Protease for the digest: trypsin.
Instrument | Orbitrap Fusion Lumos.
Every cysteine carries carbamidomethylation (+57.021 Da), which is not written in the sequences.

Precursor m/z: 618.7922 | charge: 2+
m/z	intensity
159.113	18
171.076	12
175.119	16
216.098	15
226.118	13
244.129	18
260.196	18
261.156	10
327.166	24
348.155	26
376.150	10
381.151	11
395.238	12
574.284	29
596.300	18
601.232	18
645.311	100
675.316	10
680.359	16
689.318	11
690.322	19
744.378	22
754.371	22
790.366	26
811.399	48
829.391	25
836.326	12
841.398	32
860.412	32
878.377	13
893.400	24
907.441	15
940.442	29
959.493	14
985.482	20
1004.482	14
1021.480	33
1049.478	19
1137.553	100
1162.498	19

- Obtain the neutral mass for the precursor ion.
  A neutral mass of 1235.570 Da follows from (m/z − 1.00728) × 2.

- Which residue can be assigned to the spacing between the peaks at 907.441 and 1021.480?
  The gap equals 114.039 and corresponds to asparagine (N), which has a residue mass of 114.043.

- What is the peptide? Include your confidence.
  SQNYVPVNCR (confidence 0.99)

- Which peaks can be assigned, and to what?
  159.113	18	unassigned
171.076	12	unassigned
175.119	16	y1
216.098	15	b2
226.118	13	unassigned
244.129	18	unassigned
260.196	18	unassigned
261.156	10	unassigned
327.166	24	unassigned
348.155	26	unassigned
376.150	10	unassigned
381.151	11	unassigned
395.238	12	unassigned
574.284	29	unassigned
596.300	18	unassigned
601.232	18	unassigned
645.311	100	y5
675.316	10	unassigned
680.359	16	unassigned
689.318	11	b6
690.322	19	unassigned
744.378	22	y6
754.371	22	unassigned
790.366	26	unassigned
811.399	48	unassigned
829.391	25	unassigned
836.326	12	unassigned
841.398	32	unassigned
860.412	32	unassigned
878.377	13	unassigned
893.400	24	unassigned
907.441	15	y7
940.442	29	unassigned
959.493	14	unassigned
985.482	20	unassigned
1004.482	14	unassigned
1021.480	33	y8
1049.478	19	unassigned
1137.553	100	unassigned
1162.498	19	unassigned

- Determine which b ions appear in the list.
  b2 and b6.

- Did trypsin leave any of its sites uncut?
  None present.

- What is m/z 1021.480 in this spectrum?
  The ion observed at m/z 1021.480 is y8. It represents the last 8 residues (NYVPVNCR), charge 1+.